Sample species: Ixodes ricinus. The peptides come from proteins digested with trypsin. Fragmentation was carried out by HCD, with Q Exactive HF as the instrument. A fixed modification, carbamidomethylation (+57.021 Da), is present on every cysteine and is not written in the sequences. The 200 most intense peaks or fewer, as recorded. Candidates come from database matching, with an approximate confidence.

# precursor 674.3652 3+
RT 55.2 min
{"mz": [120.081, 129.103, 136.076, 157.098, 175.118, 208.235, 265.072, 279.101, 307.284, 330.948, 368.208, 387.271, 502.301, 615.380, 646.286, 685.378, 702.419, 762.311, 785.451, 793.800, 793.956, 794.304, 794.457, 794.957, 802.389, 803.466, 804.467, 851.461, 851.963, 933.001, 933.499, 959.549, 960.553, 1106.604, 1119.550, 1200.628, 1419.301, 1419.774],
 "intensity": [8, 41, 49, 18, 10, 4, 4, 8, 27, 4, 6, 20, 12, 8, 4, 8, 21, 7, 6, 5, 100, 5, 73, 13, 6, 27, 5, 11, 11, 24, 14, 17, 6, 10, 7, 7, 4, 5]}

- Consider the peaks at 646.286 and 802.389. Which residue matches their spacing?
  The gap equals 156.103 and corresponds to arginine (R), which has a residue mass of 156.101.

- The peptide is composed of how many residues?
  18 residues.

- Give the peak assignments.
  {"175.12": "y1 +R", "387.27": "y3 +IV", "502.30": "y4 +D", "615.38": "y5 +L", "702.42": "y6 +S", "803.47": "y7 +T", "959.55": "y9 +GV", "1106.60": "y10 +F", "793.96": "y14^2", "851.46": "y15^2 +D", "933.00": "y16^2 +Y", "157.10": "b2 +GV", "646.29": "b6", "802.39": "b7 +R", "1119.55": "b10 +IFG", "685.38": "y6-NH3", "785.45": "y7-H2O", "1200.63": "b11-H2O", "129.10": "a2", "368.21": "internal PNR", "120.08": "imm(F)", "136.08": "imm(Y)", "794.46": "y14^2+i", "794.96": "y14^2+2i", "804.47": "y7+i", "851.96": "y15^2+i", "933.50": "y16^2+i", "960.55": "y9+i"}

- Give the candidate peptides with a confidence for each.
  GVYDPNRIFGVTSLDIVR
Chance of being right: 99%
Not ruled out: nothing close

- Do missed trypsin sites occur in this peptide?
  n = 1; after R7.

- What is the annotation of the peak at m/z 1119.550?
  Ion: b10. m/z: 1119.550. Corresponds to the first 10 residues (GVYDPNRIFG), charge 1+.

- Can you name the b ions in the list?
  b2, b6, b7 and b10.